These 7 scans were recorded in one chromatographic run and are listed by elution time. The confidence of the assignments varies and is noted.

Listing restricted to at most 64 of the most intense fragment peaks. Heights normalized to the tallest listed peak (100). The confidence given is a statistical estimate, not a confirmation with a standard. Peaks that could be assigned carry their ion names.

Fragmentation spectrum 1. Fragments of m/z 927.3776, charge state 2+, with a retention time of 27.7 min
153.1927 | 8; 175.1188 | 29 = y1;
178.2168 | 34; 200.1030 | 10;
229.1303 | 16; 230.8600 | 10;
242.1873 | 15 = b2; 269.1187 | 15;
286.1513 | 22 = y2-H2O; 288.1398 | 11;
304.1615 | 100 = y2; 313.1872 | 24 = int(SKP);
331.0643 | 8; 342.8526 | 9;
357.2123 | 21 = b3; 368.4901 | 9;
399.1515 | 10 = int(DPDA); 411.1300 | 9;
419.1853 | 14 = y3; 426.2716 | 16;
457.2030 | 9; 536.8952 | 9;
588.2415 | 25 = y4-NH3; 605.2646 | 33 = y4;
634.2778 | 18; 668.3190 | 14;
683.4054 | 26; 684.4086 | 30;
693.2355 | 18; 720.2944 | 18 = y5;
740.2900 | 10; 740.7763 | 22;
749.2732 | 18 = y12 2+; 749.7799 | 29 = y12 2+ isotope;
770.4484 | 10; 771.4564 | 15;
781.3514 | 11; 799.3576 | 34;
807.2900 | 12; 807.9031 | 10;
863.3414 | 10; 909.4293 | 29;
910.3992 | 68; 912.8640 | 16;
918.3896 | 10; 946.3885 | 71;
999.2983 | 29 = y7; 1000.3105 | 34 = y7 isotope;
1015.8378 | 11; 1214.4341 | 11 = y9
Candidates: {"IKDPDASKPEDWDER with an iron(III) ion in place of three protons (+52.911 Da) (unlocalised)": "fairly confident"}
Precursor neutral mass: 1852.741 Da

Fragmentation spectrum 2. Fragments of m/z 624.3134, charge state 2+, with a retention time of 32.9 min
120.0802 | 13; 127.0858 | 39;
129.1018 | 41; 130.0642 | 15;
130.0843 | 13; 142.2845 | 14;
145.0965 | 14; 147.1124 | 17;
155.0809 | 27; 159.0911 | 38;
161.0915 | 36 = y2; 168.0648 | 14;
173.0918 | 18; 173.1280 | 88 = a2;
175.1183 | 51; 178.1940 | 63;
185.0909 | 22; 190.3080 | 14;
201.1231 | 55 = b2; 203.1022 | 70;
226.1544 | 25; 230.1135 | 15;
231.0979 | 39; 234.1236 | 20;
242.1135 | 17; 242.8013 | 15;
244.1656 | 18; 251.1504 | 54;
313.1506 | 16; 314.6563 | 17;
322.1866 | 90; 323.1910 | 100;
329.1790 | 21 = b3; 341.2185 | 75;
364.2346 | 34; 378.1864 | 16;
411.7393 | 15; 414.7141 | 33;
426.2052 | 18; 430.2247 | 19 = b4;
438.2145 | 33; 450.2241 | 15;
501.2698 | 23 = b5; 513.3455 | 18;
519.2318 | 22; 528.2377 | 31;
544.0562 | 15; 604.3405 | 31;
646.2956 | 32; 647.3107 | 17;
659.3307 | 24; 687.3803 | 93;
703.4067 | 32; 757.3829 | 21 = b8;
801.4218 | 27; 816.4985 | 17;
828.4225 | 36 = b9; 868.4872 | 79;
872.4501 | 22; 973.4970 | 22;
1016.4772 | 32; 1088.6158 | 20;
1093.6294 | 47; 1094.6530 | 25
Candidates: {"TVQTAAANAASTAA": "fairly confident"}
Mods: none | Precursor neutral mass: 1246.612 Da | Order not shown by the fragments: T1-V2, A6-N8, A10-T12

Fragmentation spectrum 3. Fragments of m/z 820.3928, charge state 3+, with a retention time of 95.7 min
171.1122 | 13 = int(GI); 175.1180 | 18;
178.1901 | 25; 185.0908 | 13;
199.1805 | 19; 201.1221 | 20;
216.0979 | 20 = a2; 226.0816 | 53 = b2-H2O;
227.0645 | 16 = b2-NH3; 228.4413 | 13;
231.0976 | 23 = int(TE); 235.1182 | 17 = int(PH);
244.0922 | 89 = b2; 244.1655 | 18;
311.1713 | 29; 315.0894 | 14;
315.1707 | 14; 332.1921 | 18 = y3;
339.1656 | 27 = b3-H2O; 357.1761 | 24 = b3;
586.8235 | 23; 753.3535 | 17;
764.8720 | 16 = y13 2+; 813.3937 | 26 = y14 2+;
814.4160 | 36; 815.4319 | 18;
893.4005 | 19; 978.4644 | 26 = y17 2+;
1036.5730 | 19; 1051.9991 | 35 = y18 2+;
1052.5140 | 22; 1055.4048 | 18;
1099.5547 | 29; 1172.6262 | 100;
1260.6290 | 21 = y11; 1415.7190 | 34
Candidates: {"ENIFGIC(cam)PHMTEDNKDLIQGK": "fairly confident"}
Mods: carbamidomethylation on C7 | Precursor neutral mass: 2458.157 Da | Order not shown by the fragments: E1-N2, G5-C7, H9-M10, T11-I18, Q19-K21

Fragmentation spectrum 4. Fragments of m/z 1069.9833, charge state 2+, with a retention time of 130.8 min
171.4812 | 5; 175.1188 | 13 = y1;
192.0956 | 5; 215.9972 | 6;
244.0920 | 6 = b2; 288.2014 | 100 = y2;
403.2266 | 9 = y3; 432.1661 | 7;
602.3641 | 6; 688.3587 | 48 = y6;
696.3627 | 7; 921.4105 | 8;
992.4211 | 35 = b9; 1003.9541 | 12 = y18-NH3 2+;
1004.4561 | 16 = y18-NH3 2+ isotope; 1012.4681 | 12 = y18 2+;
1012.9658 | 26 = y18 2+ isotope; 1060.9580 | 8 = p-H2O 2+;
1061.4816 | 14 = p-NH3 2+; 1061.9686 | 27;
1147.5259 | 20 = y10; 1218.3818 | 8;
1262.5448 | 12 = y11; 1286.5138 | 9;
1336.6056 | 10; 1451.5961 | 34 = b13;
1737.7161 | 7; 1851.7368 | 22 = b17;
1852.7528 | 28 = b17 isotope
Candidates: {"DQQEAALVDMVNDGVEDLR and a sodium ion in place of a proton (+21.982 Da), position not fixed by the fragments": "fairly confident"}
Precursor neutral mass: 2137.952 Da

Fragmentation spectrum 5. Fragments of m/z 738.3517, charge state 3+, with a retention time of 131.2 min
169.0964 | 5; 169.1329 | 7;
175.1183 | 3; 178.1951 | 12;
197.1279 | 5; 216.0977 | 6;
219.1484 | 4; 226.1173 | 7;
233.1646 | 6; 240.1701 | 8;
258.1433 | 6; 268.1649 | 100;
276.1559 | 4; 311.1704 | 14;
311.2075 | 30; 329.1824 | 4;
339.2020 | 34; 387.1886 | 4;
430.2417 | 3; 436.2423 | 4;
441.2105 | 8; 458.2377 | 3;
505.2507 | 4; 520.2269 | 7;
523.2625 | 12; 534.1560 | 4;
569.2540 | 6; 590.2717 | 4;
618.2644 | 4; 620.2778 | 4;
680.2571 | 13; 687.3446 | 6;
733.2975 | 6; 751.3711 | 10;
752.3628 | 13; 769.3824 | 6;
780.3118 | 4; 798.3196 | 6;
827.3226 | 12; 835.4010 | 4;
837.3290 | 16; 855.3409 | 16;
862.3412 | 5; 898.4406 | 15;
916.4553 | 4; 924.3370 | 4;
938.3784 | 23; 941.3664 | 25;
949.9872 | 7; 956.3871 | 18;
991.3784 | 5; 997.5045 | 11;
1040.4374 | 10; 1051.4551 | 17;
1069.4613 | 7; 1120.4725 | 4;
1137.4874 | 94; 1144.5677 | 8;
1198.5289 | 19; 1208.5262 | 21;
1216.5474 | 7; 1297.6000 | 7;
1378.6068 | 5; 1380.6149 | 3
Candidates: unknown
Precursor neutral mass: 2212.033 Da

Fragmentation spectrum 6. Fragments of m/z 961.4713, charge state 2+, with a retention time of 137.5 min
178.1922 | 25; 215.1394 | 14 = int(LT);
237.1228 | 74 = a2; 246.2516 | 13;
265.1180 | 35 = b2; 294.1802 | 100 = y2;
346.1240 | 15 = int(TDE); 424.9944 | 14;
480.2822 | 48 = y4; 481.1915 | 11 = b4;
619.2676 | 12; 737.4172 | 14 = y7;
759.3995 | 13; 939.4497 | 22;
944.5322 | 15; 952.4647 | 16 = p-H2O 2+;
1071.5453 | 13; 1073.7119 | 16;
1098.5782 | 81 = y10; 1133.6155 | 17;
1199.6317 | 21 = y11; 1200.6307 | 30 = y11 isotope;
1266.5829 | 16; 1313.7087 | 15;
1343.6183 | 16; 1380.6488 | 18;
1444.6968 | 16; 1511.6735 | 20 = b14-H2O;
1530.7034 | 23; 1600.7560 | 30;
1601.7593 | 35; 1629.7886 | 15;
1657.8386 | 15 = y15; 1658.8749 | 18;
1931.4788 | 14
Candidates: {"TYTDELTPIESAVSVFK with a sodium ion in place of a proton (+21.982 Da); the site is not settled": "fairly confident"}
Precursor neutral mass: 1920.928 Da

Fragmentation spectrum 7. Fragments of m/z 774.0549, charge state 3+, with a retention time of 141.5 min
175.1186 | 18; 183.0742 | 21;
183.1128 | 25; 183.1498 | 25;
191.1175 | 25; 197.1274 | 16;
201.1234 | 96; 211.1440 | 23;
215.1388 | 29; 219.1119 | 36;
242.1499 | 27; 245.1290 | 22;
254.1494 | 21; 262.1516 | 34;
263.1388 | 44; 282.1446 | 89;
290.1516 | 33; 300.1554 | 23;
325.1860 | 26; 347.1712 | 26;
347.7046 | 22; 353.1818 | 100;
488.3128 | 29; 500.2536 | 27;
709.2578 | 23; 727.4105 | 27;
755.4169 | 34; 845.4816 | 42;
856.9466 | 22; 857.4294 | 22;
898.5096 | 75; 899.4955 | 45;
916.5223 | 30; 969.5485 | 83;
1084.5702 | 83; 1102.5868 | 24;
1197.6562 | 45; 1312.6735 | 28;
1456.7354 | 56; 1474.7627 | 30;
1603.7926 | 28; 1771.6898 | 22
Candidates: no confident match
Precursor neutral mass: 2319.143 Da

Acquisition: This one is from Homo sapiens. Experimental condition: material: retinal pigment epithelium, organelle-enriched fraction; clinical group: early AMD (Minnesota Grading System stage 2). The proteins were cleaved with trypsin. The instrument used was Orbitrap Fusion Lumos.